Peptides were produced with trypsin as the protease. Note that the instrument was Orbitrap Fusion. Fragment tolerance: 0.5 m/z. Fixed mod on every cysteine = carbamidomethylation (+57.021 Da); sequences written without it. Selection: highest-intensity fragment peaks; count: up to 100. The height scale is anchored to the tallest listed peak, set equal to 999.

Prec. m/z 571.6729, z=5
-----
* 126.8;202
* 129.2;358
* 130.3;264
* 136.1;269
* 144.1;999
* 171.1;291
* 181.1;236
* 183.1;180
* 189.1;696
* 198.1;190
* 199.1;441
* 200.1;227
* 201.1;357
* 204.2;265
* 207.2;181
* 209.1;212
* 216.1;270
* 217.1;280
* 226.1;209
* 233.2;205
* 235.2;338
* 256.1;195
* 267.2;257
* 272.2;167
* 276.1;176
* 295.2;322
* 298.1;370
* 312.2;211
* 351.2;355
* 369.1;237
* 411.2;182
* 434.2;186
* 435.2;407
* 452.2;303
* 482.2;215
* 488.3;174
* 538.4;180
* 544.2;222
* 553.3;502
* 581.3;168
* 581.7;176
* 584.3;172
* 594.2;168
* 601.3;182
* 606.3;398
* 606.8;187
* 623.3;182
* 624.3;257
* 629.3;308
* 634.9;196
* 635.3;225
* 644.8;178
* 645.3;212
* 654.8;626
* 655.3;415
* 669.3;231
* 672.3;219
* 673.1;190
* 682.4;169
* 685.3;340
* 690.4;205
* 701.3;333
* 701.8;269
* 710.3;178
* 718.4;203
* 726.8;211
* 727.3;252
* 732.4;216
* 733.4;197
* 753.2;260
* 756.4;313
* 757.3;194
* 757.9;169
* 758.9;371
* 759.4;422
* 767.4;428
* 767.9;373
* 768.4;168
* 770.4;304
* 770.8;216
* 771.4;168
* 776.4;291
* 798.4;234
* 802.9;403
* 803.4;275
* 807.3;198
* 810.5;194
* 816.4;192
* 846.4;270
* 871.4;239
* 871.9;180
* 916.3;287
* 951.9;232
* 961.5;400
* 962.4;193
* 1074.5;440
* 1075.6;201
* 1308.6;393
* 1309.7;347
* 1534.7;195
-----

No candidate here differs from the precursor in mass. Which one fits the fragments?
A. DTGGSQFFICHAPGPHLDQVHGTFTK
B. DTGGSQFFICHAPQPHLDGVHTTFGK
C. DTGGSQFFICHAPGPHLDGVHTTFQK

Which one? B, DTGGSQFFICHAPQPHLDGVHTTFGK. b and y ion matches: 14 for A, 23 for B and 13 for C.

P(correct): 0.99
Peak identities:
189.1,a2
199.1,b2-18
204.2,y2
217.1,b2
256.1,b3-18
351.2,y3
434.2,y4-18
435.2,y4-17
452.2,y4
553.3,y5
606.3,y11^2
654.8,y12^2
672.3,y6-18 or y18^3
690.4,y6
767.4,y14^2
770.4,y20^3
802.9,y15^2
846.4,y8
871.4,y16^2
951.9,y17^2
961.5,y9
962.4,y9 iso1
1074.5,y10
1075.6,y10 iso1
1308.6,y12
1309.7,y12 iso1